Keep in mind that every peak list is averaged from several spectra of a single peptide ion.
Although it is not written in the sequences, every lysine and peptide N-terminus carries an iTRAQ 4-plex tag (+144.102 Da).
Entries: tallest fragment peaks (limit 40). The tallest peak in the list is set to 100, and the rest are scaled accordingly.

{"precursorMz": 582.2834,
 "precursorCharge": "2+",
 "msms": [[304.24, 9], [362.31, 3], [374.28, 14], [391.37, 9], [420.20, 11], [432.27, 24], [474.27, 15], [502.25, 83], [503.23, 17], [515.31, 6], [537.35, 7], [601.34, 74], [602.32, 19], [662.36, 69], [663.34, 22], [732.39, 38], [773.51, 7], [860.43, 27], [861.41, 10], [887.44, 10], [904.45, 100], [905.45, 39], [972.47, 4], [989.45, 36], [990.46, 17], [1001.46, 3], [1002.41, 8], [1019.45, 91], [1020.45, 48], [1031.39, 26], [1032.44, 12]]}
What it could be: {"DNQVMQER": "very high"}
Modifications: only the fixed ones
Elemental formula: C43[13C]3H78N15[15N]O17S
Explained intensity: 74%
Bonds covered: 7 of 7
From protein: Putative elongation factor TypA-like SVR3, chloroplastic (SVR3, F4K410)
Order taken from the database: none
Matched peaks:
304.24  y2
432.27  y3
662.36  y5
904.45  y7
374.28  b2
502.25  b3
601.34  b4
732.39  b5
860.43  b6
989.45  b7
773.51  y6-17
887.44  y7-17
972.47  b7-17
474.27  a3
503.23  b3 isotope
602.32  b4 isotope
663.34  y5 isotope
861.41  b6 isotope
905.45  y7 isotope
990.46  b7 isotope

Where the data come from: Taxon: Arabidopsis thaliana. Method used for fragmentation: CID. Fragments were measured at unit resolution, so match them within 0.5 m/z.